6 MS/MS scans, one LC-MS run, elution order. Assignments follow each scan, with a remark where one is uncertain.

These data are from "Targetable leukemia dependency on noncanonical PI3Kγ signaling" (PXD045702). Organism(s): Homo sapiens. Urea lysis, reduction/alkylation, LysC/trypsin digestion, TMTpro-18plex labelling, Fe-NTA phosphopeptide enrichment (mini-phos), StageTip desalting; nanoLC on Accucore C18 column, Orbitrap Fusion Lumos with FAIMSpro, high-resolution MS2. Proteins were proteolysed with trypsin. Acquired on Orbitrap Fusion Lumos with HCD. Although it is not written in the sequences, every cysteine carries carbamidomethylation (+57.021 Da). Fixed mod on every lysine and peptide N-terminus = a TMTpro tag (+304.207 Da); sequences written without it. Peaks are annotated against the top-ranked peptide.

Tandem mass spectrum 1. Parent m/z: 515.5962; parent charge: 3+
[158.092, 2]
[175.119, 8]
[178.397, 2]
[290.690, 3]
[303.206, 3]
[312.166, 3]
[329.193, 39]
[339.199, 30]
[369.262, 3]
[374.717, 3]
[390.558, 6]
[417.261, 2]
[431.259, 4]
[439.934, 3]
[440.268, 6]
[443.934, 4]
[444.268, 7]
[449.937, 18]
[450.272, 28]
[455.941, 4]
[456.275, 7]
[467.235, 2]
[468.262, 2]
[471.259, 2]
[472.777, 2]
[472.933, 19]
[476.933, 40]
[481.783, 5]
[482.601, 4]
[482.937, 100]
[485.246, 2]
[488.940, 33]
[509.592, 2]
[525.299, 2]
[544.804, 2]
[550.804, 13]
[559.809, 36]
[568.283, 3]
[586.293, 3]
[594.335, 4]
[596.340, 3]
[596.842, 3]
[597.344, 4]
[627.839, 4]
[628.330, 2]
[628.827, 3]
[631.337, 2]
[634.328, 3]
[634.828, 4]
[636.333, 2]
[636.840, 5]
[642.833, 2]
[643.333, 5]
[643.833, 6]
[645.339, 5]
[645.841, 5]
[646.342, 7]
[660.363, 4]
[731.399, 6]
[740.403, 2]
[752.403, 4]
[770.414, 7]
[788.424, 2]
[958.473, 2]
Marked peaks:
  175.119 y1
  329.193 y3
  339.199 b3²⁺
  374.717 b4²⁺
  431.259 b5²⁺
  481.783 b6²⁺
  525.299 b7²⁺
  158.092 y1-NH3
  312.166 y3-NH3
  485.246 y5-H3PO4
  586.293 y6-H3PO4
  770.414 y8-H3PO4
  660.363 b3-NH3
  731.399 b4-NH3
  472.777 b6-H2O²⁺
  559.809 b8-H3PO4²⁺
  636.840 b10-H3PO4²⁺
  482.937 p-H3PO4³⁺
  509.592 p-H2O³⁺
Peptide call: RTDALTSS(ph)PGR (0.98)
PTMs: phosphorylation on S8
Chemical formula: C54[13C]7H107N18[15N]2O24P
Explained intensity: 47%
Cleavages seen: 7 of 10
Precursor neutral mass: 1543.767 Da
Stretches of unproven order: R1-D3, P9-G10

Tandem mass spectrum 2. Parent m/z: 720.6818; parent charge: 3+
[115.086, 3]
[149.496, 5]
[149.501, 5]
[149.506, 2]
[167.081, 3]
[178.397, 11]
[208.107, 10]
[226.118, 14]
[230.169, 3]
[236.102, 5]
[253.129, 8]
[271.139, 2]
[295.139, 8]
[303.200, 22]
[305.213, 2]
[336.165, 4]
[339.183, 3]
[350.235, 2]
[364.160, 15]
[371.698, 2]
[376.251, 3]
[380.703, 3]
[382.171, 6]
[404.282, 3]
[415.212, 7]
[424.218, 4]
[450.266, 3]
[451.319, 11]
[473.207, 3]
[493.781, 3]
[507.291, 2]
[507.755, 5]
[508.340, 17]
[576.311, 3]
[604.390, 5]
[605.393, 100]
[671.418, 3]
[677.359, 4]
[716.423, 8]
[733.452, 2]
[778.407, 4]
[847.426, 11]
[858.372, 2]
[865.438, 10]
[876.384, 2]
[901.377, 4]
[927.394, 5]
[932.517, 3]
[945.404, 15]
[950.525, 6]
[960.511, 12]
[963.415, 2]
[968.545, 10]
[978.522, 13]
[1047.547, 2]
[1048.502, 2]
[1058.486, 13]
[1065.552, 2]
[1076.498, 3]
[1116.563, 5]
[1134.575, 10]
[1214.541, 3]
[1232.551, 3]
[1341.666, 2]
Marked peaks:
  451.319 y1
  508.340 y2
  605.393 y3
  303.200 y3²⁺
  733.452 y4
  376.251 b1
  507.291 b2
  876.384 b5
  963.415 b6
  1076.498 b7
  716.423 y4-NH3
  450.266 y6-H3PO4²⁺
  493.781 y7-H3PO4²⁺
  576.311 b3-H3PO4
  677.359 b4-H3PO4
  778.407 b5-H3PO4
  858.372 b5-H2O
  865.438 b6-H3PO4
  945.404 b6-H2O
  978.522 b7-H3PO4
  1058.486 b7-H2O
  1065.552 b8-H3PO4
  1232.551 b9-H3PO4
  1048.502 a7
  226.118 PQ internal
  305.213 tag ion
Peptide call: AMS(ph)TTSISS(ph)PQPGK (0.90) / AMST(ph)TSISS(ph)PQPGK (0.05)
The fragments leave the site open.
PTMs: phosphorylation on S3 and phosphorylation on S9
Chemical formula: C73[13C]14H150N18[15N]4O34P2S
Explained intensity: 57%
Cleavages seen: 9 of 13
Precursor neutral mass: 2159.024 Da
Stretches of unproven order: S3-T5, S8-P10

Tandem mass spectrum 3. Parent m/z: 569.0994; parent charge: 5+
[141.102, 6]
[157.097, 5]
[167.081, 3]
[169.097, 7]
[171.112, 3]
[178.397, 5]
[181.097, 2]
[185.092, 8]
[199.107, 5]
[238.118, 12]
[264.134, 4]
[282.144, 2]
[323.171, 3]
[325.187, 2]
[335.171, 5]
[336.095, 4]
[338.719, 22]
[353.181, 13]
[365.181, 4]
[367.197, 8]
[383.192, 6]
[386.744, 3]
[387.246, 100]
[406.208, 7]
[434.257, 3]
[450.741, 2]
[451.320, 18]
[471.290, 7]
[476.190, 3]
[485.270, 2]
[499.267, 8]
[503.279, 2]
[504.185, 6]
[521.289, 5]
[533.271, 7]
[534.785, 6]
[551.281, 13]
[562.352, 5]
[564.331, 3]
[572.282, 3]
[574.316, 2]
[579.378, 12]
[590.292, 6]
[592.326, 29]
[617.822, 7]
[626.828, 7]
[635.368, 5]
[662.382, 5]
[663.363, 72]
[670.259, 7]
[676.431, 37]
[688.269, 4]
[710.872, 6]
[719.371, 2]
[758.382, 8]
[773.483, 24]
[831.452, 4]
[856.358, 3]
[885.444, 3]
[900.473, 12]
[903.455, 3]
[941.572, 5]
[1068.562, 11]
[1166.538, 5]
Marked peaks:
  451.320 y1
  579.378 y2
  676.431 y3
  338.719 y3²⁺
  773.483 y4
  387.246 y4²⁺
  941.572 y6
  471.290 y6²⁺
  662.382 y10²⁺
  434.257 b1
  521.289 b2
  592.326 b3
  663.363 b4
  831.452 b6
  1166.538 b9
  562.352 y2-NH3
  503.279 b2-H2O
  574.316 b3-H2O
  900.473 b7-H3PO4
  1068.562 b9-H3PO4
  564.331 a3
  635.368 a4
  141.102 AP-CO internal
  157.097 PS-CO internal
  167.081 PS-H2O internal
  169.097 AP internal
  171.112 PT-CO internal
  181.097 PT-H2O internal
  185.092 PS internal
  199.107 PT internal
  264.134 PSP-H2O internal
  282.144 PSP internal
  323.171 PPQ internal
  336.095 PAS(ph) internal
  353.181 PAPS internal
  367.197 PTPA internal
  383.192 PSPT internal
  504.185 PAS(ph)PA internal
  551.281 PAPSPT internal
Peptide call: ESAAPAS(ph)PAPSPAPSPTPAPPQK (0.99)
PTMs: phosphorylation on S7
Chemical formula: C111[13C]14H200N27[15N]4O41P
Explained intensity: 80%
Cleavages seen: 12 of 22
Precursor neutral mass: 2840.461 Da
Stretches of unproven order: P5-A6, S7-A9, P10-A13, P14-T17, P18-A19

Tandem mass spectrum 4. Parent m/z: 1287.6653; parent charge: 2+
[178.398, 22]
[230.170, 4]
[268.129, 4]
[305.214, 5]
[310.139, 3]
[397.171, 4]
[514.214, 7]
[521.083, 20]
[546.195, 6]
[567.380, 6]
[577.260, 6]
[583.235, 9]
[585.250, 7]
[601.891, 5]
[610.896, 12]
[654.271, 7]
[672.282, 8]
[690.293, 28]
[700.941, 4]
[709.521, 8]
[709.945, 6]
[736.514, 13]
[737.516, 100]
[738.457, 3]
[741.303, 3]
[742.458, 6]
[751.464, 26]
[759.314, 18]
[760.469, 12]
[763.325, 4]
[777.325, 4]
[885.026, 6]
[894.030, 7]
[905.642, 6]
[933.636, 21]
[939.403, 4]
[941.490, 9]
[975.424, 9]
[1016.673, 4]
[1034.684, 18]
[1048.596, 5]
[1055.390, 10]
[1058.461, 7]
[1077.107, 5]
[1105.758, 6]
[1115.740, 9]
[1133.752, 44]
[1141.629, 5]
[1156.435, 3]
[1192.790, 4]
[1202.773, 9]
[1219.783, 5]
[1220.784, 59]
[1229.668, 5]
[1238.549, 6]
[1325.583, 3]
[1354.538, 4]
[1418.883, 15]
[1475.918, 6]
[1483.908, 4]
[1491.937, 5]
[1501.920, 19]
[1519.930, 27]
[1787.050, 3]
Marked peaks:
  690.293 y7
  1055.390 y10
  1156.435 y11
  1354.538 y13
  737.516 b1
  933.636 b3
  1034.684 b4
  1133.752 b5
  1220.784 b6
  1418.883 b8
  1519.930 b9
  760.469 b9²⁺
  672.282 y7-H2O
  759.314 y8-H3PO4
  1058.461 y11-H3PO4
  1016.673 b4-H2O
  1115.740 b5-H2O
  1202.773 b6-H2O
  1501.920 b9-H2O
  751.464 b9-H2O²⁺
  1787.050 b12-H3PO4
  894.030 b12-H3PO4²⁺
  709.521 a1
  905.642 a3
  1105.758 a5
  1192.790 a6
  1491.937 a9
  514.214 PTEGE internal
  585.250 PTEGEA internal
  305.214 tag ion
Peptide call: KPVTVSPTTPTS(ph)PTEGEAS (0.75) / KPVTVSPTTPT(ph)SPTEGEAS (0.20)
The fragments leave the site open.
Precursor neutral mass: 2573.316 Da

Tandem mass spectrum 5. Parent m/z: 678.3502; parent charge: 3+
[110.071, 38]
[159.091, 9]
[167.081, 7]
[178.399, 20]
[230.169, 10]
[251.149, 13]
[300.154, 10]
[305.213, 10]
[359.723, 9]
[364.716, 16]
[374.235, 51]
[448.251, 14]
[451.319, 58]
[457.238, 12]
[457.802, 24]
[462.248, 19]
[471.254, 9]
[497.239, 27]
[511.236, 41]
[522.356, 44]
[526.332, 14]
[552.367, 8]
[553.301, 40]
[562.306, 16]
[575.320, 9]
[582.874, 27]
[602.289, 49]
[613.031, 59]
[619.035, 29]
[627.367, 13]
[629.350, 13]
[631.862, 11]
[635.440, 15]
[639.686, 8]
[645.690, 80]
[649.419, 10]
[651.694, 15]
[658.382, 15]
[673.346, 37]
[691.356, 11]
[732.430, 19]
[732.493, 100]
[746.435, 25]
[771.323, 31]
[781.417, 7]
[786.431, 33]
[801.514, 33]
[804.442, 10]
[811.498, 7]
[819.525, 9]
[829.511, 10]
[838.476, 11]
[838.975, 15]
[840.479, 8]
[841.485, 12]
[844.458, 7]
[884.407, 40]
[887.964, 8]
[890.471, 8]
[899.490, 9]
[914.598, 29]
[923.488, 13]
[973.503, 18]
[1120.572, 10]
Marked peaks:
  451.319 y1
  522.356 y2
  635.440 y3
  732.493 y4
  899.490 y5
  575.320 y7²⁺
  631.862 y8²⁺
  781.417 y11²⁺
  771.323 b4
  884.407 b5
  511.236 b6²⁺
  801.514 y5-H3PO4
  914.598 y6-H3PO4
  457.802 y6-H3PO4²⁺
  526.332 y7-H3PO4²⁺
  582.874 y8-H3PO4²⁺
  732.430 y11-H3PO4²⁺
  673.346 b4-H3PO4
  786.431 b5-H3PO4
  923.488 b6-H3PO4
  462.248 b6-H3PO4²⁺
  602.289 b8-H3PO4²⁺
  645.690 p-H3PO4³⁺
  251.149 LH internal
  110.071 imm H
  305.213 tag ion
Peptide call: S(ph)PSDLHIS(ph)PLAK (0.99)
PTMs: phosphorylation on S1 and phosphorylation on S8
Chemical formula: C72[13C]14H145N17[15N]4O30P2
Explained intensity: 58%
Cleavages seen: 9 of 11
Precursor neutral mass: 2032.029 Da
Stretches of unproven order: P2-D4

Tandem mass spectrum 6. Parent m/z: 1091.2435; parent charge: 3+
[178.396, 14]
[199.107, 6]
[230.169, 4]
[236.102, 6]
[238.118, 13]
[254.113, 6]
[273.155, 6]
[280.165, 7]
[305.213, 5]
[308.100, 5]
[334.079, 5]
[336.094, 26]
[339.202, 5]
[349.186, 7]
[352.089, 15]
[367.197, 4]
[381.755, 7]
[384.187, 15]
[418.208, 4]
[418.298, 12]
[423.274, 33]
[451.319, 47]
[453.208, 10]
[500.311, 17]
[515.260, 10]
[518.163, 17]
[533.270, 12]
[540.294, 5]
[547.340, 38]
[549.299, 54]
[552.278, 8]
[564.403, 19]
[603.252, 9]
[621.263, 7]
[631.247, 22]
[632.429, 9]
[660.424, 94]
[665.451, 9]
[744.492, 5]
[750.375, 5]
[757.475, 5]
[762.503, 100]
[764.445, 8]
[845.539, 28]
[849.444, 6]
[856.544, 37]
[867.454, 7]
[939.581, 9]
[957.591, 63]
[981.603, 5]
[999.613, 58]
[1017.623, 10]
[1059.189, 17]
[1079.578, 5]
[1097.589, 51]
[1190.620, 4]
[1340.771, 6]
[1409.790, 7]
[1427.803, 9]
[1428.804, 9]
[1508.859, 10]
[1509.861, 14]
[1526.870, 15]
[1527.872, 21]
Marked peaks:
  451.319 y1
  564.403 y2
  665.451 y3
  762.503 y4
  381.755 y4²⁺
  1097.589 y7
  549.299 y7²⁺
  418.298 b1
  547.340 b2
  660.424 b3
  757.475 b4
  856.544 b5
  957.591 b6
  1340.771 b10
  1427.803 b11
  1526.870 b12
  744.492 y4-H2O
  845.539 y5-H3PO4
  423.274 y5-H3PO4²⁺
  999.613 y7-H3PO4
  1079.578 y7-H2O
  500.311 y7-H3PO4²⁺
  540.294 y7-H2O²⁺
  939.581 b6-H2O
  1409.790 b11-H2O
  1508.859 b12-H2O
  632.429 a3
  199.107 TP internal
  334.079 PSS(ph)-H2O internal
  336.094 PGT(ph) internal
  352.089 PSS(ph) internal
  384.187 PTGQ internal
  305.213 tag ion
  1428.804 b11 13C
  1509.861 b12-H2O 13C
  1527.872 b12 13C
Peptide call: IEIPVTPTGQSVPSS(ph)PSIPGT(ph)PTLK (0.55) / IEIPVTPTGQSVPSSPS(ph)IPGT(ph)PTLK (0.25) / IEIPVTPTGQSVPS(ph)SPSIPGT(ph)PTLK (0.15)
The fragments leave the site open.
Precursor neutral mass: 3270.709 Da